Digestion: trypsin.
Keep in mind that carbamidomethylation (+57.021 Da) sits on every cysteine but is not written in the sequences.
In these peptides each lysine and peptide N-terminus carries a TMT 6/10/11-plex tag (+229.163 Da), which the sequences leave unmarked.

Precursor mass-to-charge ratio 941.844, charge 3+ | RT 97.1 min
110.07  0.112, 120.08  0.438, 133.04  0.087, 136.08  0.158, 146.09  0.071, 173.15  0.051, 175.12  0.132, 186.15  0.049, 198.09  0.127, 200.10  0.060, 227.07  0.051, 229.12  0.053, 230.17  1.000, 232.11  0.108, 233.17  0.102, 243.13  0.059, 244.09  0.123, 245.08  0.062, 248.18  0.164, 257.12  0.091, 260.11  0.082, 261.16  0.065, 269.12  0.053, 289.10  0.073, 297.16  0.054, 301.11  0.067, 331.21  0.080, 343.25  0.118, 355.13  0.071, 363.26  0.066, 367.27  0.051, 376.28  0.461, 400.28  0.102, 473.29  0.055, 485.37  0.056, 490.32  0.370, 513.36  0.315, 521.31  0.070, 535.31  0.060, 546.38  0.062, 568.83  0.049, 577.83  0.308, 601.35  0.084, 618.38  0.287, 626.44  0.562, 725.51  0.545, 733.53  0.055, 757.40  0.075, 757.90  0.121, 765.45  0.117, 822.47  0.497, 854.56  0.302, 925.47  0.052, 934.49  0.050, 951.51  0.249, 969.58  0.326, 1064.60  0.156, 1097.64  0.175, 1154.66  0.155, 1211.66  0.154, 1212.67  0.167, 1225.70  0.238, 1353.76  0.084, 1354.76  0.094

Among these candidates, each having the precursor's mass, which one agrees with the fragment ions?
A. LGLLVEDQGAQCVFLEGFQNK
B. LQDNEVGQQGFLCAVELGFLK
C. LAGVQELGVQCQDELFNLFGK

(A)

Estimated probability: 0.99
Matched peaks:
376.28  y1
490.32  y2
618.38  y3
765.45  y4
822.47  y5
951.51  y6
1064.60  y7
1211.66  y8
343.25  b1
400.28  b2
513.36  b3
626.44  b4
725.51  b5
854.56  b6
969.58  b7
1097.64  b8
1154.66  b9
1225.70  b10
1353.76  b11
473.29  y2-NH3
601.35  y3-NH3
934.49  y6-NH3
485.37  a3
200.10  AQ internal
227.07  ED-H2O internal
229.12  VE internal
232.11  CV-CO internal
233.17  FL-CO internal
243.13  LE internal
244.09  DQ internal
245.08  ED internal
257.12  QGA internal
260.11  CV internal
261.16  FL internal
289.10  QC internal
301.11  DQG internal
120.08  immonium F
133.04  immonium C(cam)
230.17  tag ion
1212.67  y8 M+1
1354.76  b11 M+1